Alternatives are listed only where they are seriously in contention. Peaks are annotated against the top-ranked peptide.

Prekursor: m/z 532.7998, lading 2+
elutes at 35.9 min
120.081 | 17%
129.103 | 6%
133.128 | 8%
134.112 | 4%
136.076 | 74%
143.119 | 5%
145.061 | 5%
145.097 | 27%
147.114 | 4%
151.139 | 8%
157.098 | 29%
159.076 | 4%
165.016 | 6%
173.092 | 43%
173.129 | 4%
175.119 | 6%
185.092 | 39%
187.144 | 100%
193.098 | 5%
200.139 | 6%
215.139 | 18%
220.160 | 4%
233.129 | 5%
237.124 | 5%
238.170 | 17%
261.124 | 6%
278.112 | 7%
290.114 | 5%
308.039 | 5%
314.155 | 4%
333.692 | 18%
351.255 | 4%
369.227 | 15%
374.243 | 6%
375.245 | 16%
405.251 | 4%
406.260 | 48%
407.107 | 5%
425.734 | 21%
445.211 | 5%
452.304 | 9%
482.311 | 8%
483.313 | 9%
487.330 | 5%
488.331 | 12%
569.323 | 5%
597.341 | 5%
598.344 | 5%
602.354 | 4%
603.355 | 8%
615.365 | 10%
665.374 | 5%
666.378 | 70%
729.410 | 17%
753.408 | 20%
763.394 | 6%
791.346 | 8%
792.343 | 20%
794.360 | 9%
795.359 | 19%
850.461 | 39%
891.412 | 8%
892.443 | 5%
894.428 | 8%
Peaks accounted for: 151.139 -> y1, 238.170 -> y2, 406.260 -> y4, 569.323 -> y5, 666.378 -> y6, 333.692 -> y6(2+), 753.408 -> y7, 850.461 -> y8, 425.734 -> y8(2+), 215.139 -> b2, 133.128 -> y1-18, 134.112 -> y1-17, 220.160 -> y2-18, 187.144 -> a2, 157.098 -> int. PS-28, 159.076 -> int. AS, 185.092 -> int. PS, 233.129 -> int. PY-28, 261.124 -> int. PY, 445.211 -> int. PSPY, 136.076 -> imm(Y)
Suggested sequence: TIPSPYPASK[Label:2H(4)]
Chance of being right: 99%
Modified residues: a SILAC label on K10 | Molecular formula: C49H73[2H]4N11O15 | Theoretical neutral mass: 1063.5852 Da | Precursor error: -0.1 ppm | Matched intensity: 58% | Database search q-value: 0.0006 | Protein's organism: Homo sapiens | Neutral mass: 1063.585 Da | Order not fixed by the main ion series: T1-I2, P7-A8

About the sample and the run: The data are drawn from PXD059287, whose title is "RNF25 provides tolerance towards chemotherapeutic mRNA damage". Sample source (organism): Homo sapiens. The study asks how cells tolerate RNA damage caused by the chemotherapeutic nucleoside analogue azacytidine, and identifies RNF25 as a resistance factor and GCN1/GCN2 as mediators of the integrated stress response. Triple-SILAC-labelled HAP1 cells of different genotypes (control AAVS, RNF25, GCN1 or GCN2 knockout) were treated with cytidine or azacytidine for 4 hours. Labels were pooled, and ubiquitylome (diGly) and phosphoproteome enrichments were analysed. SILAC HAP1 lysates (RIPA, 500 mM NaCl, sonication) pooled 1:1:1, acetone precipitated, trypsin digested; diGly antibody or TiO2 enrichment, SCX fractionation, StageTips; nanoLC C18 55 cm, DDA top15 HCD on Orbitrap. Sample details: strain: HAP1; material: cells; dose: 5 µM; time: 4 hours; extract: diGly (ubiquitin remnant) peptide enrichment. Proteins were subjected to digestion with trypsin. Spectra from Q Exactive Plus, fragmentation method HCD.